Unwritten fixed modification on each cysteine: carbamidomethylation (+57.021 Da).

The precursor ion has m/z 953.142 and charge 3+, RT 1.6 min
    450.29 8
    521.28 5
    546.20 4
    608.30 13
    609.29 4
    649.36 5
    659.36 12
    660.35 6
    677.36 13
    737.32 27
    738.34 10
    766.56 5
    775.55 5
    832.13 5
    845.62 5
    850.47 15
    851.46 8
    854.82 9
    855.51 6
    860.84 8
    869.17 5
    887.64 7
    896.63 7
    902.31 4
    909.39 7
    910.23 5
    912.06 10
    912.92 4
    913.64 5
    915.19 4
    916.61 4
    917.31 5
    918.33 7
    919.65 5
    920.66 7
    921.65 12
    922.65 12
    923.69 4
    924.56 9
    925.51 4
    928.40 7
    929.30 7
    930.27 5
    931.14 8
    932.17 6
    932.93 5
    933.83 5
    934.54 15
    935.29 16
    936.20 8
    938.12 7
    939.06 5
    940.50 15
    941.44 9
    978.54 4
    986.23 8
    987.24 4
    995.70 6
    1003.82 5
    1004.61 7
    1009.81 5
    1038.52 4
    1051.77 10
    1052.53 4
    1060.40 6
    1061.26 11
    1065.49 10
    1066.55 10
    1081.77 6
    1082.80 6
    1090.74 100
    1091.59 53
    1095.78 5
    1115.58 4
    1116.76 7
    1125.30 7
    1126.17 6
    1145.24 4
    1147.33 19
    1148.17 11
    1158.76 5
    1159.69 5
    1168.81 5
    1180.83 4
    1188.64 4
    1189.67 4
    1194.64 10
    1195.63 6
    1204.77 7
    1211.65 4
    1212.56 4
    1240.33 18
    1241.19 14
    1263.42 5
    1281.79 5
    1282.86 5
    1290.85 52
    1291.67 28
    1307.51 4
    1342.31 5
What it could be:
1. LYTGEIPLFSHYQIESQIESAFQR isolated at M+1 (90%)
Intensity explained: 40%
Bonds covered: 14 of 23
Order taken from the database: L1-Y2, P7-F9, S10-I14, F22-R24
Marked peaks: y3 = 450.29 | y4 = 521.28 | y5 = 608.30 | y5 M+1 = 609.29 | b6-H2O = 659.36 | b6-H2O M+1 = 660.35 | b6 = 677.36 | y6 = 737.32 | y6 M+1 = 738.34 | y7 = 850.47 | y7 M+1 = 851.46 | y15++ = 912.06 | b16-H2O++ = 931.14 | y8 = 978.54 | b18-H2O++ = 1051.77 | y9 = 1065.49 | y18++ = 1090.74 | y19++ = 1147.33 | y10 = 1194.64 | y10 M+1 = 1195.63 | y20++ = 1211.65 | y21++ = 1240.33 | y22++ = 1290.85

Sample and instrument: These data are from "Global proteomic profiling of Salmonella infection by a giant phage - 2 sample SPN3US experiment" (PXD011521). Digestion protease: trypsin. These spectra were measured on LTQ Orbitrap Velos. Fragment masses are of low resolution, good to about 0.5 m/z.